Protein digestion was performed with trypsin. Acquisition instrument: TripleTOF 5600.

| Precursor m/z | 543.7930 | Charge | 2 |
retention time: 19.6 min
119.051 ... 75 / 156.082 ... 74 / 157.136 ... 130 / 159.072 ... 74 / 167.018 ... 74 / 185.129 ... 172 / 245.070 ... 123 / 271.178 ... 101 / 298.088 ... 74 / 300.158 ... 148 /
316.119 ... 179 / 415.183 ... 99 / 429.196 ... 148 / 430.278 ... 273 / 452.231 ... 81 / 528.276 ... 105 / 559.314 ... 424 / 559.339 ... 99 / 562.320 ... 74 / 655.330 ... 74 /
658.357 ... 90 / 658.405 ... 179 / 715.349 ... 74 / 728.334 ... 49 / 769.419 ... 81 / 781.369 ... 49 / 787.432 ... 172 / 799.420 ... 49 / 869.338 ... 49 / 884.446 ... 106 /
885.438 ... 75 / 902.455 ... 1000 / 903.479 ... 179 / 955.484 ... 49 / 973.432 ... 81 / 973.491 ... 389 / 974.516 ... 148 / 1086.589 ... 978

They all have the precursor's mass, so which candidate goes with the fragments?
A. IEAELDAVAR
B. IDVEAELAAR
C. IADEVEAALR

Option C, IADEVEAALR.

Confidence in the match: near certain, 99%
Ion assignments:
m/z 157.136: a2
m/z 185.129: b2
m/z 271.178: y2-NH3
m/z 300.158: b3
m/z 415.183: int. ADEV
m/z 429.196: b4
m/z 430.278: y4
m/z 528.276: b5
m/z 559.314: y5
m/z 728.334: b7
m/z 769.419: y7-H2O
m/z 781.369: b8-H2O
m/z 787.432: y7
m/z 884.446: y8-H2O
m/z 885.438: y8-NH3
m/z 902.455: y8
m/z 955.484: y9-H2O
m/z 973.491: y9